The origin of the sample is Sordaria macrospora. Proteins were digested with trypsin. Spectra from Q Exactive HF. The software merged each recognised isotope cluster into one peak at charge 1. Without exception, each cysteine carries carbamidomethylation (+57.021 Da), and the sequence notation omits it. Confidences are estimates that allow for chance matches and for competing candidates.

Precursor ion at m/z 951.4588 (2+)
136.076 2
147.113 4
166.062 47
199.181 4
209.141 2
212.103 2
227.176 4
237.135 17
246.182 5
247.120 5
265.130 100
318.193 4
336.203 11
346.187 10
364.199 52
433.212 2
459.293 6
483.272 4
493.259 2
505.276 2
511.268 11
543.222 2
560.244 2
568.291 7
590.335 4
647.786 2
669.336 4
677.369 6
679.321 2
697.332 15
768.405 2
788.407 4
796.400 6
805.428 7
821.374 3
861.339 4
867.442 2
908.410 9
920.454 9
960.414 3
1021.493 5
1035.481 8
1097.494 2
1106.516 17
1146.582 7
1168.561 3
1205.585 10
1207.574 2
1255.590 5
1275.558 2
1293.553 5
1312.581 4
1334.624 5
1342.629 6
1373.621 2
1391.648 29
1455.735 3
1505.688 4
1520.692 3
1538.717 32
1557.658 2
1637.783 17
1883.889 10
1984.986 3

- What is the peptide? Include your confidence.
  (+27.99)-HVVFGEVADDQSMNVVK
Assignment confidence: 90%
Alternative assignments: n/a

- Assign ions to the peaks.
  147.113 [y1]; 166.062 [b1]; 237.135 [a2]; 246.182 [y2]; 247.120 [b2-H2O]; 265.130 [b2]; 336.203 [a3]; 346.187 [b3-H2O]; 364.199 [b3]; 433.212 [internal VFGE]; 459.293 [y4]; 483.272 [a4]; 493.259 [b4-H2O]; 511.268 [b4]; 568.291 [b5]; 590.335 [y5]; 647.786 [b12-H2O^2]; 669.336 [a6]; 677.369 [y6]; 679.321 [b6-H2O]; 697.332 [b6]; 768.405 [a7]; 796.400 [b7]; 805.428 [y7]; 867.442 [b8]; 920.454 [y8]; 1035.481 [y9]; 1097.494 [b10]; 1106.516 [y10]; 1205.585 [y11]; 1312.581 [b12]; 1334.624 [y12]; 1391.648 [y13]; 1538.717 [y14]; 1557.658 [b14]; 1637.783 [y15]

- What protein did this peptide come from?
  Peptidyl-prolyl cis-trans isomerase (SMACR_01404, A0A8S8ZUD7), residues 181 to 197.

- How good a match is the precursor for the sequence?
  The expected m/z is 951.4567, making the error +2.2 ppm.

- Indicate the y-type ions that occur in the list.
  y1, y2, y4, y5, y6, y7, y8, y9, y10, y11, y12, y13, y14 and y15.